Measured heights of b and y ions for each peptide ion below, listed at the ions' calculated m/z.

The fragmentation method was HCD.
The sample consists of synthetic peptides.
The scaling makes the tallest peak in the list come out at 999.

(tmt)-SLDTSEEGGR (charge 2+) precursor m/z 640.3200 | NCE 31
175.1190 190 y1+
232.1404 30 y2+
289.1619 529 y3+
317.2022 150 b1+
418.2045 320 y4+
430.2863 110 b2+
545.3132 919 b3+
547.2471 20 y5+
634.2791 70 y6+
646.3609 80 b4+
733.3929 90 b5+
735.3268 999 y7+
850.3537 160 y8+
862.4355 450 b6+
963.4378 180 y9+
991.4781 440 b7+
1048.4996 100 b8+
1105.5211 180 b9+

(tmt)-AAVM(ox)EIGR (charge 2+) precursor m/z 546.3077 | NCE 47
175.1190 919 y1+
232.1404 180 y2+
301.2073 639 b1+
345.2245 619 y3+
372.2444 999 b2+
471.3128 889 b3+
474.2671 180 y4+
618.3483 80 b4+
747.3909 70 b5+

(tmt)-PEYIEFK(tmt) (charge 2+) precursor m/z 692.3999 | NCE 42
327.2230 20 b1+
376.2757 480 y1+
456.2656 999 b2+
523.3442 569 y2+
619.3289 719 b3+
652.3867 390 y3+
732.4130 280 b4+
765.4708 160 y4+
861.4556 290 b5+
928.5341 110 y5+
1008.5240 50 b6+
1057.5768 20 y6+

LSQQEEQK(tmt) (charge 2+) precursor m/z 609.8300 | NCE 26
201.1234 60 b2+
376.2757 919 y1+
445.7427 270 y5++
457.2405 360 b4+
504.3343 869 y2+
509.7720 779 y6++
553.2880 480 y7++
586.2831 300 b5+
633.3769 999 y3+
715.3257 200 b6+
762.4195 739 y4+
843.3843 70 b7+
890.4781 819 y5+

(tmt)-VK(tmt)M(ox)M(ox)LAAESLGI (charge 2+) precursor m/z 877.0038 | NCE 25
189.1234 50 y2+
302.2074 50 y3+
329.2386 80 b1+
389.2395 50 y4+
518.2820 30 y5+
582.8479 160 b6++
589.3192 30 y6+
618.3665 160 b7++
682.8878 519 b8++
686.4965 30 b2+
712.8882 20 y11++
726.4037 639 b9++
773.4404 10 y8+
782.9458 999 b10++
811.4565 549 b11++
833.5319 10 b3+
1093.6514 20 b5+
1164.6885 30 b6+
1235.7256 10 b7+
1364.7682 20 b8+

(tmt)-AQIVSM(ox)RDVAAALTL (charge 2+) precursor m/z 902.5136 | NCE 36
132.1019 77 y1+
233.1496 557 y2+
301.2073 864 b1+
346.2336 58 y3+
429.2659 999 b2+
542.3500 692 b3+
573.8105 192 b8++
641.4184 749 b4+
658.8633 135 b10++
694.3819 288 b11++
728.4504 269 b5+
729.9005 538 b12++
786.4425 307 b13++
836.9663 154 b14++
929.5414 96 y9+

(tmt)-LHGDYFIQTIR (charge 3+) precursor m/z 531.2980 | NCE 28
175.1190 100 y1+
240.6602 160 b2++
259.1583 30 y4++
269.1710 90 b3++
288.2030 60 y2+
315.7003 90 y5++
326.6844 909 b4++
343.2543 70 b1+
389.2507 300 y3+
408.2161 949 b5++
470.7662 30 y7++
480.3132 120 b2+
481.7503 519 b6++
517.3093 999 y4+
537.3347 40 b3+
538.2924 90 b7++
602.3217 50 b8++
630.3933 809 y5+
652.3616 310 b4+
652.8455 20 b9++
777.4617 380 y6+
815.4249 250 b5+
940.5251 120 y7+
962.4933 220 b6+
1055.5520 40 y8+
1075.5774 40 b7+
1112.5735 40 y9+

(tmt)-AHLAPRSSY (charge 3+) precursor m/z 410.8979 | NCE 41
182.0812 70 y1+
219.6367 150 b2++
269.1132 10 y2+
276.1788 10 b3++
301.2073 849 b1+
438.2662 999 b2+
512.2463 50 y4+
551.3503 50 b3+
609.2991 390 y5+
622.3874 40 b4+
680.3362 180 y6+
793.4203 40 y7+

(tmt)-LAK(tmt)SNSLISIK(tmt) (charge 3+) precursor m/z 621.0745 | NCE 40
343.2543 350 b1+
376.2757 839 y1+
386.2783 140 b3++
414.2914 190 b2+
429.7943 90 b4++
486.8158 430 b5++
489.3598 310 y2+
530.3318 989 b6++
576.3918 999 y3+
586.8738 879 b7++
643.4158 380 b8++
686.9318 290 b9++
689.4759 450 y4+
724.4661 50 y9++
743.4739 40 b10++
759.9846 180 y10++
771.5493 30 b3+
802.5599 100 y5+
889.5920 90 y6+
972.6243 50 b5+
1003.6349 40 y7+
1059.6562 50 b6+
1090.6670 60 y8+
1172.7404 50 b7+
1285.8243 30 b8+
1372.8564 20 b9+

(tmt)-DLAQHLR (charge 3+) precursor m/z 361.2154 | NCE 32
175.1190 450 y1+
213.1346 260 y3++
288.2030 480 y2+
312.6824 20 y5++
345.1971 999 b1+
369.2245 10 y6++
397.7216 10 b5++
425.2619 549 y3+
458.2812 989 b2+
529.3184 559 b3+
553.3205 210 y4+
624.3576 80 y5+
657.3769 160 b4+
737.4417 10 y6+

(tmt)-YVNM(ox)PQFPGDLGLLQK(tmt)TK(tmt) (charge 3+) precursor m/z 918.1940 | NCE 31
376.2757 320 y1+
393.2336 270 b1+
417.7943 50 y3++
477.3234 240 y2+
481.8236 140 y4++
492.3019 330 b2+
538.3656 240 y5++
594.9077 90 y6++
606.3448 320 b3+
623.4184 170 y7++
679.9604 999 y8++
737.4739 60 y9++
753.3802 599 b4+
765.9846 50 y10++
814.5110 949 y11++
834.5813 180 y3+
888.0452 290 y12++
952.0745 40 y13++
962.6399 300 y4+
978.4916 190 b6+
1000.6009 929 y14++
1074.1185 60 y15++
1075.7240 220 y5+
1125.5601 440 b7+
1131.1400 170 y16++
1138.6293 150 b16++
1180.6742 150 y17++
1188.8080 50 y6+
1189.1532 70 b17++
1245.8295 160 y7+
1358.9136 80 y8+
1394.6613 150 b10+
1530.9619 50 y10+
1564.7667 40 b12+
1628.0148 280 y11+
1775.0831 30 y12+